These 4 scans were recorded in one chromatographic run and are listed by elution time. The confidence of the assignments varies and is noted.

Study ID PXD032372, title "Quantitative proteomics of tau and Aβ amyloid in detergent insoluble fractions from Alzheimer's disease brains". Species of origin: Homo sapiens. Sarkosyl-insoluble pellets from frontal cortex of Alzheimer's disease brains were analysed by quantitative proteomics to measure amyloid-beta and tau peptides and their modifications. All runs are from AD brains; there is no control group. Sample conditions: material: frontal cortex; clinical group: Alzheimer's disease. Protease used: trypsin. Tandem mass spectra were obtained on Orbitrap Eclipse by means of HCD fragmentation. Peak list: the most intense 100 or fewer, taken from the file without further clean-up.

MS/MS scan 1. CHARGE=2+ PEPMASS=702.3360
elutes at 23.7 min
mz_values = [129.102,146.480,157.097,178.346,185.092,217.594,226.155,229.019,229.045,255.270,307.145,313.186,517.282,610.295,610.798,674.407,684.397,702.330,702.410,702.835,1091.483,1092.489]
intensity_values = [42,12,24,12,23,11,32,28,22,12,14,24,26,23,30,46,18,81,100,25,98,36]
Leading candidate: SPKPESTC[Carbamidomethyl]PLC[Carbamidomethyl]K - fairly high, 90%
Error: -0.7 ppm | Observed mass: 1402.657 Da
Interpreted peaks: 129.102 y_1-H2O, 157.097 a_2, 185.092 b_2, 226.155 internal-PK, 307.145 y_2, 313.186 b_3, 517.282 y_4, 610.295 y_10++, 610.798 y_10++ isotope, 1091.483 y_9, 1092.489 y_9 isotope

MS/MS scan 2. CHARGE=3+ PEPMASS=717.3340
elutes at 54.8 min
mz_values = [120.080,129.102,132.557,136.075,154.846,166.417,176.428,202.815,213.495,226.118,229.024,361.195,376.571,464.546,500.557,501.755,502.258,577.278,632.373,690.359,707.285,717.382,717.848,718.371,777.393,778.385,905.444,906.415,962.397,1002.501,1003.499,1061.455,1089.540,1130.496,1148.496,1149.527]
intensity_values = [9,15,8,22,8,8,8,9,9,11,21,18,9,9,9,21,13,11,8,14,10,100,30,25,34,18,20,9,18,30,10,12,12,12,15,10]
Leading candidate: SSYSSQHGGAVSPQSLSEWR - fairly high, 90%
Error: -1.1 ppm | Observed mass: 2148.980 Da
Interpreted peaks: 136.075 immonium Y, 226.118 internal-PQ, 361.195 y_2, 501.755 y_8++, 502.258 y_8++ isotope, 577.278 y_4, 690.359 y_5, 777.393 y_6, 905.444 y_7, 962.397 b_10, 1002.501 y_8, 1003.499 y_8 isotope, 1061.455 b_11, 1089.540 y_9, 1130.496 b_12-H2O, 1148.496 b_12

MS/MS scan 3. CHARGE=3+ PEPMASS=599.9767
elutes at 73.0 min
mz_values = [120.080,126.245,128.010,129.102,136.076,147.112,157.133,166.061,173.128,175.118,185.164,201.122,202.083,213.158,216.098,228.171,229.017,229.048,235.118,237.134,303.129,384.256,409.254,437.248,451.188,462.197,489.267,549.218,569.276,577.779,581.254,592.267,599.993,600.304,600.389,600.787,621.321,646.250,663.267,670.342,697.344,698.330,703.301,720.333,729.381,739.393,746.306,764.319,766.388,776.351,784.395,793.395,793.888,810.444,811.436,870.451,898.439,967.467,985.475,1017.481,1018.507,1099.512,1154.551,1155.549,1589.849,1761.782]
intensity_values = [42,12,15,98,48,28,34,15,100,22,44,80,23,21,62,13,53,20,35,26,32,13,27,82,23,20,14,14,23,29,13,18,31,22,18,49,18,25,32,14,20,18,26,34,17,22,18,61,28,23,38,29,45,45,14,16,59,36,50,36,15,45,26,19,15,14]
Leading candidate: IVFGNIHQIYDWHR - fairly high, 90%
Error: -1.6 ppm | Observed mass: 1796.908 Da
Interpreted peaks: 120.080 immonium F, 136.076 immonium Y, 175.118 y_1, 185.164 a_2, 213.158 b_2, 569.276 y_8-NH3++, 577.779 y_8++, 776.351 y_5, 784.395 y_12-H2O++, 793.395 y_12++, 1017.481 y_7, 1154.551 y_8, 1155.549 y_8 isotope

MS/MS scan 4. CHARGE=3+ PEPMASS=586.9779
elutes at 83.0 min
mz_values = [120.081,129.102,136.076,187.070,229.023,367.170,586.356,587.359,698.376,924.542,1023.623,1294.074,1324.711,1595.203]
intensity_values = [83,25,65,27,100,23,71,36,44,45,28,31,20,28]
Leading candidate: IYSGEGEVLLMAHALR - low, 60%
Observed mass: 1757.912 Da
Interpreted peaks: 136.076 immonium Y, 698.376 y_6, 924.542 y_8, 1023.623 y_9